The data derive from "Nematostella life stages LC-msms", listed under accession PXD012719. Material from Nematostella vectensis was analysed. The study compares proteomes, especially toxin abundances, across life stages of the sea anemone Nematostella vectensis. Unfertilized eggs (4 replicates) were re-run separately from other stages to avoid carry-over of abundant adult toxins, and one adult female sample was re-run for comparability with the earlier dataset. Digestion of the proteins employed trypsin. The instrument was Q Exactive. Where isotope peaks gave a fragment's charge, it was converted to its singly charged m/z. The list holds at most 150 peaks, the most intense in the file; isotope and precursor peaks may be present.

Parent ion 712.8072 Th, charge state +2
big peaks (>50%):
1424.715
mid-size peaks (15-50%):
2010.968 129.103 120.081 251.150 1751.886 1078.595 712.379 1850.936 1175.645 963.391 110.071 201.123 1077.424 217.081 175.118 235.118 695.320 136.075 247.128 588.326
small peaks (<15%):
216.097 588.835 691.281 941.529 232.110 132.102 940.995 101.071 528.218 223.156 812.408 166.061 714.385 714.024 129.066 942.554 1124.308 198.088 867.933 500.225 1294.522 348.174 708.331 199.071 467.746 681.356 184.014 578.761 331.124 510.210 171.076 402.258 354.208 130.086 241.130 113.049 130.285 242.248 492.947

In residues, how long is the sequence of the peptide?
Residue count: 12.

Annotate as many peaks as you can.
101.071 is Imm-Q; 110.071 is Imm-H; 120.081 is Imm-F; 132.102 is y1; 136.075 is Imm-Y; 247.128 is y2; 331.124 is internal NTD; 348.174 is y3; 500.225 is a4; 510.210 is b4-H2O; 528.218 is b4; 691.281 is b5; 963.391 is b8; 1077.424 is b9

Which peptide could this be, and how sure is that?
FDQHYSNANTDI
Match confidence: high